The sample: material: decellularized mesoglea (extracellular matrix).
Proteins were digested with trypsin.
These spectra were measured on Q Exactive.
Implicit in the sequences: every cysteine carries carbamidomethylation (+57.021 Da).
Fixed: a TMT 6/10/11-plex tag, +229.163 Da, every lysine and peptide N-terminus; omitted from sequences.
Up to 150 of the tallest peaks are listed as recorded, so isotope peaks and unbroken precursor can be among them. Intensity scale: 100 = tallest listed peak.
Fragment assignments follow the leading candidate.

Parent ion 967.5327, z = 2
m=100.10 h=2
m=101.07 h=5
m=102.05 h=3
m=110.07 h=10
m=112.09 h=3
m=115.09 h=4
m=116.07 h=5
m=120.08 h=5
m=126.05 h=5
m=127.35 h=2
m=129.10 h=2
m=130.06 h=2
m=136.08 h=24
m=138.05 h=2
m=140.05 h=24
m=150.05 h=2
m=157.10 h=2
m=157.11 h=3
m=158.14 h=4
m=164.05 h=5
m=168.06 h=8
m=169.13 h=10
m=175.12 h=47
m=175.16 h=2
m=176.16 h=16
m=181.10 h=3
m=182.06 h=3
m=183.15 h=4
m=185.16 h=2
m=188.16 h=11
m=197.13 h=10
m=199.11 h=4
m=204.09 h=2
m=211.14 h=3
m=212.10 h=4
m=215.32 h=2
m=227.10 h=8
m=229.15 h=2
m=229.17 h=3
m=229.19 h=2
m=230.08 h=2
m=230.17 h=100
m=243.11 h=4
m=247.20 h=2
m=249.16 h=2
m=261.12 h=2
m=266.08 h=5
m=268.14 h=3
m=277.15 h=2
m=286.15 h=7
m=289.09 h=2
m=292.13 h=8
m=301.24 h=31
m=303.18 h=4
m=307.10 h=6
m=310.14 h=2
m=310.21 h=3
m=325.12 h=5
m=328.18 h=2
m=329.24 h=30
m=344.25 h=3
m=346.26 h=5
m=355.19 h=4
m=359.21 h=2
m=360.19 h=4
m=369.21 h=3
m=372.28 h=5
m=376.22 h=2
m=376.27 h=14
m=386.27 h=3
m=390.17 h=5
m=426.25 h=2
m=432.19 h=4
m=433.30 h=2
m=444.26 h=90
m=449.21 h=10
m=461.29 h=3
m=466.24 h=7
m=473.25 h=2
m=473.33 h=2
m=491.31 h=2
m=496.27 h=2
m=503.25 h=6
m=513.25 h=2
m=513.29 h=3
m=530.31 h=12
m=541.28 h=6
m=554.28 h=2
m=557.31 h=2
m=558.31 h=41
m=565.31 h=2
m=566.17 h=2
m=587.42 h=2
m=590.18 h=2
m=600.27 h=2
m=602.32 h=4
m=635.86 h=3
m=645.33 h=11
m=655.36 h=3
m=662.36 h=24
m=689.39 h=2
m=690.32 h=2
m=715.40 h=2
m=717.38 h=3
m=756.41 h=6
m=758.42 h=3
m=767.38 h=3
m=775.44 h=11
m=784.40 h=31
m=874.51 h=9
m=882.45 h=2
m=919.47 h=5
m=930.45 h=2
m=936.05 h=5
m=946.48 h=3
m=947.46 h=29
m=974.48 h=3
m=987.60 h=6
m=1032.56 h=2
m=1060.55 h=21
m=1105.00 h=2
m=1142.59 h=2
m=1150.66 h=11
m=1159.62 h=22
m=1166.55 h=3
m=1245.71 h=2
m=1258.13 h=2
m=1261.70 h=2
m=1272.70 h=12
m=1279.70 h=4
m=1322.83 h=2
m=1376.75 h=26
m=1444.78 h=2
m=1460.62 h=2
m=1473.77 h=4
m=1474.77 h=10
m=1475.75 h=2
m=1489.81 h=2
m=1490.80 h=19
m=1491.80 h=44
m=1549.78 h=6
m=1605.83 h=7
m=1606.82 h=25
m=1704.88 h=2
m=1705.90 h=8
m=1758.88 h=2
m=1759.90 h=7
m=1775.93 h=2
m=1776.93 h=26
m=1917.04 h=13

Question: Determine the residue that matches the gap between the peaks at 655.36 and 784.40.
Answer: The separation is 129.04, consistent with glutamate (E) at residue mass 129.04.

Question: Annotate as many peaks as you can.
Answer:
  175.12 y1 +R
  303.18 y2 +Q
  466.24 y3 +Y
  565.31 y4 +V
  662.36 y5 +P
  775.44 y6 +L
  874.51 y7 +V
  987.60 y8 +L
  1150.66 y9 +Y
  1279.70 y10 +E
  1376.75 y11 +P
  1490.80 y12 +N
  1605.83 y13 +D
  329.24 b1 +V
  444.26 b2 +D
  558.31 b3 +N
  655.36 b4 +P
  784.40 b5 +E
  947.46 b6 +Y
  1060.55 b7 +L
  1159.62 b8 +V
  1272.70 b9 +L
  157.11 y1-H2O
  286.15 y2-NH3
  449.21 y3-NH3
  645.33 y5-NH3
  758.42 y6-NH3
  1261.70 y10-H2O
  1473.77 y12-NH3
  426.25 b2-H2O
  541.28 b3-NH3
  767.38 b5-NH3
  930.45 b6-NH3
  1142.59 b8-NH3
  301.24 a1
  530.31 a3
  756.41 a5
  919.47 a6
  1032.56 a7
  169.13 internal-PV-CO
  183.15 internal-LP-CO
  197.13 internal-PV
  199.11 internal-PE-CO
  211.14 internal-LP
  212.10 internal-NP
  227.10 internal-PE
  230.08 internal-DN
  249.16 internal-YL-CO
  277.15 internal-YL
  292.13 internal-YQ
  310.21 internal-VLP
  360.19 internal-PVY
  376.22 internal-YLV
  390.17 internal-PEY
  503.25 internal-PEYL
  602.32 internal-PEYLV
  715.40 internal-PEYLVL
  101.07 immonium Q
  102.05 immonium E
  112.09 immonium R-NH3
  136.08 immonium Y
  230.17 tag ion

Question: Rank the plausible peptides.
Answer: VDNPEYLVLPVYQR (almost certain, 99%)

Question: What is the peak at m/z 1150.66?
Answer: Identity of m/z 1150.66: y9 - the last 9 residues (YLVLPVYQR), charge 1+.

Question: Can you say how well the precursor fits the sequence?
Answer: With a calculated m/z of 967.5329, the error comes to -0.2 ppm.